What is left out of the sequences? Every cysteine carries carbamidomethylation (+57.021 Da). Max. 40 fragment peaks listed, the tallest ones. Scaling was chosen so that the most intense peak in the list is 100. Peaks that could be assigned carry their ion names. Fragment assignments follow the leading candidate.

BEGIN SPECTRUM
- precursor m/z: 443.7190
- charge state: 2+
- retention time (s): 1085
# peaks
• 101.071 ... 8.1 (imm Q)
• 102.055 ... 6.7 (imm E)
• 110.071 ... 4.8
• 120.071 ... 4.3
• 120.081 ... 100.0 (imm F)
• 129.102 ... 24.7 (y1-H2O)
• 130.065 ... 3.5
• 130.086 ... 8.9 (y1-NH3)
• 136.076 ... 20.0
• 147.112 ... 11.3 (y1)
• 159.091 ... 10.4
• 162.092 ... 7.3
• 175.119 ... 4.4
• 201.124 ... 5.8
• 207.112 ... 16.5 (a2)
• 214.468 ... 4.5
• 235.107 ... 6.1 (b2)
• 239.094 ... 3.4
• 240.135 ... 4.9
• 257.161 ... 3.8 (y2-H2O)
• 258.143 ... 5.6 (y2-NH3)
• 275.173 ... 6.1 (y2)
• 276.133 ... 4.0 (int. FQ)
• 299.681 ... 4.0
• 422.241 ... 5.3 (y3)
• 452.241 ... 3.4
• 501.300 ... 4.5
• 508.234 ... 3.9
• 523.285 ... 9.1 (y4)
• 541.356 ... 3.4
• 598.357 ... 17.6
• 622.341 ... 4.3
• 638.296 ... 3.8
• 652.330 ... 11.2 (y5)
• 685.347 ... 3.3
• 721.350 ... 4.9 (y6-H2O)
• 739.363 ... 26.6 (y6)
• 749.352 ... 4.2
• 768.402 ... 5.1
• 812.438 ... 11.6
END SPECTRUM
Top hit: FSETFQK
Assignment confidence: very high, 99%
Modifications: none | Calculated mass: 885.4232 Da | Share of listed intensity explained: 65% | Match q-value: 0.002 | Species: Homo sapiens | Precursor neutral mass: 885.423 Da | Termini: one end was not made by the enzyme

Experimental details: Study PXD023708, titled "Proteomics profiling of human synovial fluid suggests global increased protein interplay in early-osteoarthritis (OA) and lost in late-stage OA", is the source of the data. Sample species: Homo sapiens. Experimental condition: material: synovial fluid; clinical group: knee osteoarthritis. Proteins were cut into peptides with trypsin. Run on Q Exactive HF-X, fragmented with HCD.